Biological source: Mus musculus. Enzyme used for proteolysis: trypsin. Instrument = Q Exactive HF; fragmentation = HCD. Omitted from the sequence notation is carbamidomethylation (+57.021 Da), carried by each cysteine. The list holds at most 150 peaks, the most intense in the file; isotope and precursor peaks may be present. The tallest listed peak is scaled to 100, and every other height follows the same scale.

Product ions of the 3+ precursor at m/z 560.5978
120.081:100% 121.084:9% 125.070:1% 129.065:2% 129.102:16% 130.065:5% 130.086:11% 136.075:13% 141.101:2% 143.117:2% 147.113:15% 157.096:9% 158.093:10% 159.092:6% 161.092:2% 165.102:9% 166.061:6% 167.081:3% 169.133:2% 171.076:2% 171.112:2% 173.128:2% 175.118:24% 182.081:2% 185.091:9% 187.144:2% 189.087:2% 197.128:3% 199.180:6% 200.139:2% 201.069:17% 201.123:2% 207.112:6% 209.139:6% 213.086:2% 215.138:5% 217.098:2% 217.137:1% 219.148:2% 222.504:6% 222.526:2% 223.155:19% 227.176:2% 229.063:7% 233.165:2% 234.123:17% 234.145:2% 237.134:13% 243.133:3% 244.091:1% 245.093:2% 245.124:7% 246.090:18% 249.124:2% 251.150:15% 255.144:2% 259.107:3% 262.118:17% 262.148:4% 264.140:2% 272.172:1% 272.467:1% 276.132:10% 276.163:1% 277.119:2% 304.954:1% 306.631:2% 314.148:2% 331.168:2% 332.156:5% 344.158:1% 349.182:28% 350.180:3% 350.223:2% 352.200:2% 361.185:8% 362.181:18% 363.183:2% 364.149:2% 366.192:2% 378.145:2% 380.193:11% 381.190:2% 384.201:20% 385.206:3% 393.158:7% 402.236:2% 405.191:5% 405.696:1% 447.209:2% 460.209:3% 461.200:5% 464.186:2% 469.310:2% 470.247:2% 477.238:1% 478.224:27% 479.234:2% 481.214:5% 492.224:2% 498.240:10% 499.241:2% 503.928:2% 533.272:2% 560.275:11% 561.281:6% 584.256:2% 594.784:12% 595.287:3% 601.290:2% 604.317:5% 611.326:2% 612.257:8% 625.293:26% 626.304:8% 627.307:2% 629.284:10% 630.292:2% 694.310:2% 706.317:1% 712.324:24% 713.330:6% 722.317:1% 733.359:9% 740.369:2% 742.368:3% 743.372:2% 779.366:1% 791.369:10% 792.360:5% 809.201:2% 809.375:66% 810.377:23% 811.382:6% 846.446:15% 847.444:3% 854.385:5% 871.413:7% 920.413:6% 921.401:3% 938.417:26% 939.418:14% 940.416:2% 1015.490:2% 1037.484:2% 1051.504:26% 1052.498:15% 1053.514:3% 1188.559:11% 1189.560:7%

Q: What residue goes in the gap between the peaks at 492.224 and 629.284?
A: Spacing 137.060 -> histidine (H), residue mass 137.059.

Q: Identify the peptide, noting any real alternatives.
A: MNFVHIEPSFESSR
Assignment confidence: 0.99

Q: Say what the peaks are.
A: imm(F) = 120.081, y7 = 809.375, y3 = 349.182, y4 = 478.224, y9 = 1051.504, y8 = 938.417, y5 = 625.293, y1 = 175.118, y6 = 712.324, y7 isotope = 810.377, internal FVH = 384.201, internal HI-CO = 223.155, b2 = 246.090, internal HIE-H2O = 362.181, internal NF = 262.118, internal NF-CO = 234.123, internal HI = 251.150, y8 isotope = 939.418, internal VH = 237.134, y10++ = 594.784, internal HIE = 380.193, y10 = 1188.559, y1-NH3 = 158.093, b5 = 629.284, y7-H2O = 791.369, internal PS-CO = 157.096, internal PS = 185.091, imm(F) isotope = 121.084, internal NFV = 361.185, b5-NH3 = 612.257, y10 isotope = 1189.560, b7 = 871.413, y2-NH3 = 245.124, b3 = 393.158, b2-NH3 = 229.063, y7 2nd isotope = 811.382, y6 isotope = 713.330, internal VH-CO = 209.139, y8-H2O = 920.413, y7++ = 405.191, b7-NH3 = 854.385, y4-NH3 = 461.200, y3-NH3 = 332.156, internal IE-CO = 215.138, y2 = 262.148, internal PS-H2O = 167.081, y10++ isotope = 595.287, internal FE-H2O = 259.107, y8-NH3 = 921.401, y4-H2O = 460.209, b6 = 742.368, internal FVH isotope = 385.206, internal IE = 243.133, internal FE = 277.119, a5 = 601.290, y6-H2O = 694.310, b4 = 492.224, b6 isotope = 743.372, b9-H2O = 1037.484, b5-NH3++ = 306.631, y8 2nd isotope = 940.416, b5 isotope = 630.292, internal SFE = 364.149, internal HIE-H2O isotope = 363.183, internal FE-CO = 249.124, y3-H2O = 331.168, y7++ isotope = 405.696

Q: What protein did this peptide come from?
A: HORMA domain-containing protein 2 (Hormad2, Q5SQP1), residues 276 to 289.

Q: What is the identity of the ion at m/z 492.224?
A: The ion observed at m/z 492.224 is b4. It represents the first 4 residues (MNFV), charge 1+.